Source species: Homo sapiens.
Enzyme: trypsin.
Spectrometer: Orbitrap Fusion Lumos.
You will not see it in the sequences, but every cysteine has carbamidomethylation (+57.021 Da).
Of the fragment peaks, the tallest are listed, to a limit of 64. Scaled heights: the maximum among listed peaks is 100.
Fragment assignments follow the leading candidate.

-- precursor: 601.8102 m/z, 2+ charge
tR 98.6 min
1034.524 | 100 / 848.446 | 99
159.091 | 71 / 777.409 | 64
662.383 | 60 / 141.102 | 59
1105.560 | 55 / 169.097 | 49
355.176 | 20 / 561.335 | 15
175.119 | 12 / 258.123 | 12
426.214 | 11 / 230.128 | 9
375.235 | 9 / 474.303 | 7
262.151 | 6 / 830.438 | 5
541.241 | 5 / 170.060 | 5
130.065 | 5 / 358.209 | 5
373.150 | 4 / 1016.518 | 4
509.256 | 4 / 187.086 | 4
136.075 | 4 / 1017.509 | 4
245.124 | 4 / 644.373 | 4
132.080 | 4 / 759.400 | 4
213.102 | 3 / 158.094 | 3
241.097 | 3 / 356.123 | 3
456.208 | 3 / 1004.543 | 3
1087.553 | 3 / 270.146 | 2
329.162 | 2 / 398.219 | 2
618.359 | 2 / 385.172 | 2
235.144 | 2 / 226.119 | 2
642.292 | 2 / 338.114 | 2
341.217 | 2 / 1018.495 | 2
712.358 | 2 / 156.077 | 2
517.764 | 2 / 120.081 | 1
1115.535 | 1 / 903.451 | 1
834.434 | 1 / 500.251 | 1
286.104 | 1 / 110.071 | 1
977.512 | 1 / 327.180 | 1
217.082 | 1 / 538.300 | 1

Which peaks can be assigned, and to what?
y1 +R 175.12 | y2 +S 262.15 | y3 +L 375.24 | y4 +V 474.30 | y5 +S 561.34 | y6 +T 662.38 | y7 +D 777.41 | y8 +A 848.45 | y9 +W 1034.52 | y9++ 517.76 | y10 +A 1105.56 | b2 +PA 169.10 | b3 +W 355.18 | b4 +A 426.21 | b5 +D 541.24 | b6 +T 642.29 | y1-NH3 158.09 | y2-NH3 245.12 | y3-NH3 358.21 | y6-H2O 644.37 | y7-H2O 759.40 | y8-H2O 830.44 | y9-H2O 1016.52 | y9-NH3++ 509.26 | y10-H2O 1087.55 | a2 141.10 | a3 327.18 | a4 398.22 | int(DT) 217.08 | int(AW-CO) 230.13 | int(AW) 258.12 | int(AWA) 329.16 | int(WAD) 373.15 | immonium W 159.09

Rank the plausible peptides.
PAWADTSVLSR
Confidence in the match: 99%

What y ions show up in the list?
y1, y2, y3, y4, y5, y6, y7, y8, y9 and y10.